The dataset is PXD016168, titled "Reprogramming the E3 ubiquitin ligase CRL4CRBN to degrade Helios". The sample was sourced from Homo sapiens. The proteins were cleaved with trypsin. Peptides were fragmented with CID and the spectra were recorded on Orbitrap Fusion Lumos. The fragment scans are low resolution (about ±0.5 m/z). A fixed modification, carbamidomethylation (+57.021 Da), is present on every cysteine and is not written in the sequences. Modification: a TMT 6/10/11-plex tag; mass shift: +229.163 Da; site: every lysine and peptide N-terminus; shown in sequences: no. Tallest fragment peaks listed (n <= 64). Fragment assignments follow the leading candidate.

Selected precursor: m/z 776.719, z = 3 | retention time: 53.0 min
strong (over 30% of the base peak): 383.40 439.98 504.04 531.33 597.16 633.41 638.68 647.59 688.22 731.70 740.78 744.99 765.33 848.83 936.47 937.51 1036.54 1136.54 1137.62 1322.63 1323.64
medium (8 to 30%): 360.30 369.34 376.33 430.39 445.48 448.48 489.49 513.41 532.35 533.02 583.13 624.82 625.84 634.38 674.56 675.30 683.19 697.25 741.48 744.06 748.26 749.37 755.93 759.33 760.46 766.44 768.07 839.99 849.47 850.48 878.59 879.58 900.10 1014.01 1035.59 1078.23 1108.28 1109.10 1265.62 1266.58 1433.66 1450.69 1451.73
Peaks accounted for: y3+ 360.30; b5++ 383.40; b2+ 430.39; b6++ 439.98; b7++ 504.04; b3-H2O+ 513.41; b3+ 531.33; b9++ 597.16; y5+ or y11++ 633.41; b10++ 647.59; b11++ 697.25; b12++ 740.78; y6+ 748.26; y6+ isotope 749.37; b5+ 765.33; b5+ isotope 766.44; b14++ 848.83; y7+ 849.47; y7+ isotope 850.48; b6+ 878.59; b6+ isotope 879.58; y8+ 936.47; y8+ isotope 937.51; y9+ or a8+ 1035.59; y10+ 1136.54; y10+ isotope 1137.62; y11+ 1265.62; y12+ 1322.63; y13-NH3+ 1433.66; y13+ 1450.69
Top hit: EATPHLQGETVSTDSWGQR (very high, 99%)
PTMs: only the fixed ones
Chemical formula: C96[13C]4H155N28[15N]O35
Calculated monoisotopic mass: 2327.1345 Da
Matched intensity: 59%
Cleavages seen: 13 of 18
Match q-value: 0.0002
From protein: Zinc finger protein 646 (ZNF646, O15015)
Residues: 112-130
Species: Homo sapiens
Observed mass: 2327.135 Da